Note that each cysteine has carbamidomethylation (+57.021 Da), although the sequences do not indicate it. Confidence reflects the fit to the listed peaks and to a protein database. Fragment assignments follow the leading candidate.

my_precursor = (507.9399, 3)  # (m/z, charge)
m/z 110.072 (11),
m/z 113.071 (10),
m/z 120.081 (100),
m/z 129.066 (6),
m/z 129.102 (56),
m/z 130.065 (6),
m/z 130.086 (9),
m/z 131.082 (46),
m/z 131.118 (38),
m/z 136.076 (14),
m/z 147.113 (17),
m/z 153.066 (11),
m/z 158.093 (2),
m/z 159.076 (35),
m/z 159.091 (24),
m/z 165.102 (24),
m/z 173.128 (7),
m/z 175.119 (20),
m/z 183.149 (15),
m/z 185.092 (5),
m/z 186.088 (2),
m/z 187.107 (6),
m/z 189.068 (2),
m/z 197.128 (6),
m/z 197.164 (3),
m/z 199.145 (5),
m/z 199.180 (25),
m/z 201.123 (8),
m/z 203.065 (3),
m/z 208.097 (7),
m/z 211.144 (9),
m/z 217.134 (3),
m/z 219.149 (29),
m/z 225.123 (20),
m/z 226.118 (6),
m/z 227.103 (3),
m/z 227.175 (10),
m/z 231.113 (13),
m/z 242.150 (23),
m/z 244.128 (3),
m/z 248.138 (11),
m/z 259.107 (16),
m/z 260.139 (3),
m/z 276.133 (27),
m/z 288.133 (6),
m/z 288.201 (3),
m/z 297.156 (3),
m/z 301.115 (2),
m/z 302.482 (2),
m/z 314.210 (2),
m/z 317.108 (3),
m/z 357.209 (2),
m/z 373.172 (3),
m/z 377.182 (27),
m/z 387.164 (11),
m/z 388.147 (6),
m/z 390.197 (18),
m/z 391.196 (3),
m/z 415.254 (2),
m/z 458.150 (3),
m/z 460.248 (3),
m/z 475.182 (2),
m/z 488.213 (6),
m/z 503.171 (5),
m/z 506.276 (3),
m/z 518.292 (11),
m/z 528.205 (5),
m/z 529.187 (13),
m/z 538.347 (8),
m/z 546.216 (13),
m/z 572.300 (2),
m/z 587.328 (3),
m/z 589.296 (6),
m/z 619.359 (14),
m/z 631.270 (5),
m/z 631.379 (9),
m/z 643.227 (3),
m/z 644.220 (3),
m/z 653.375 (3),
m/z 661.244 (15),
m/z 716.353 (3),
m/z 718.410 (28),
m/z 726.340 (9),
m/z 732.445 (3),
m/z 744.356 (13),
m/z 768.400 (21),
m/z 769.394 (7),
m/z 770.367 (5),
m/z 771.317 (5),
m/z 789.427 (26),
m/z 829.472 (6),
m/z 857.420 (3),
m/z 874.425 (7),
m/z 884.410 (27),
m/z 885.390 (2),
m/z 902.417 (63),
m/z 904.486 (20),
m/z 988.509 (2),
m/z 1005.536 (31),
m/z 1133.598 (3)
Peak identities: [(147.113, "y1 +K"), (390.197, "y3 +NE"), (518.292, "y4 +K"), (631.379, "y5 +L"), (718.410, "y6 +S"), (904.486, "y7 +W"), (1005.536, "y8 +T"), (1133.598, "y9 +Q"), (242.150, "b2 +IQ"), (129.102, "y1-H2O"), (130.086, "y1-NH3"), (373.172, "y3-NH3"), (988.509, "y8-NH3"), (225.123, "b2-NH3"), (377.182, "internal FQT"), (120.081, "imm. F"), (159.091, "imm. W")]
Proposed peptide: IQFQTWSLKNEK (secure, 99%)
Precursor error: -0.6 ppm
Intensity explained: 33%
Cleavages seen: 9 of 11
Precursor neutral mass: 1520.798 Da
Order not shown by the fragments: I1-Q2, N10-E11

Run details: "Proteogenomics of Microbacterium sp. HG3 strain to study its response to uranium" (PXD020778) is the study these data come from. The biological material was derived from Microbacterium sp. The peptides come from proteins digested with trypsin. Analysis was carried out on Q Exactive HF.